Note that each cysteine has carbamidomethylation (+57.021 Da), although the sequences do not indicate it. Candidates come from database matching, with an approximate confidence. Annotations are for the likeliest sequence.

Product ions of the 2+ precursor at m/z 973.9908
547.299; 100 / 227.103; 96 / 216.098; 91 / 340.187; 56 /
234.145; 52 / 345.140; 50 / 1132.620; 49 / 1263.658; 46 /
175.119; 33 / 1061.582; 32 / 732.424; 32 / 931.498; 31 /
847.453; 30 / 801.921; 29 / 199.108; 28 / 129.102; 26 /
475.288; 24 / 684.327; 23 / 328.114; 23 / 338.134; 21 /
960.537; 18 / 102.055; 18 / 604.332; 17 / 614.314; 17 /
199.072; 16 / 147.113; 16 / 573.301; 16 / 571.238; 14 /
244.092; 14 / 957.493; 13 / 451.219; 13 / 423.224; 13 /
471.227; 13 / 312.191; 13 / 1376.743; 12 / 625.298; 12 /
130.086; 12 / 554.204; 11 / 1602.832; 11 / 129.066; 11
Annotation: imm. E at 102.055, GA internal at 129.066, y(1)-H2O at 129.102, y(1)-NH3 at 130.086, y(1) at 147.113, b(2)-NH3 at 199.072, EP-CO internal at 199.108, b(2) at 216.098, EP internal at 227.103, y(2) at 234.145, NE internal at 244.092, b(3)-NH3 at 328.114, PEI internal at 340.187, b(3) at 345.140, PEIM internal at 471.227, y(5) at 475.288, b(5)-NH3 at 554.204, b(5) at 571.238, y(6) at 604.332, b(6) at 684.327, y(7) at 732.424, y(15)++ at 801.921, y(8) at 847.453, y(9) at 960.537, y(10) at 1061.582, y(11) at 1132.620, y(12) at 1263.658, y(13) at 1376.743, y(15) at 1602.832
Proposed sequence: TNEPEIMATIDKEGAISK [secure, 99%]
Calculated mass: 1945.9667 Da
Precursor error: +0.2 ppm
Cleavages seen: 13 of 17
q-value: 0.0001
Source protein: ATP synthase subunit alpha, mitochondrial (atp-1, P37211)
Residues: 515-532
Precursor neutral mass: 1945.967 Da

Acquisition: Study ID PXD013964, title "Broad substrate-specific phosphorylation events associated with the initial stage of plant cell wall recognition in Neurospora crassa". Sample species: Neurospora crassa. The sample: strain: FGSC 2489; genotype: wild type; medium: Vogel's salts, pre-grown on 2% sucrose; treatment: glucomannodextrins; dose: 2 mM; time: 2 minute. For digestion, trypsin was used. The spectra were recorded on Q Exactive.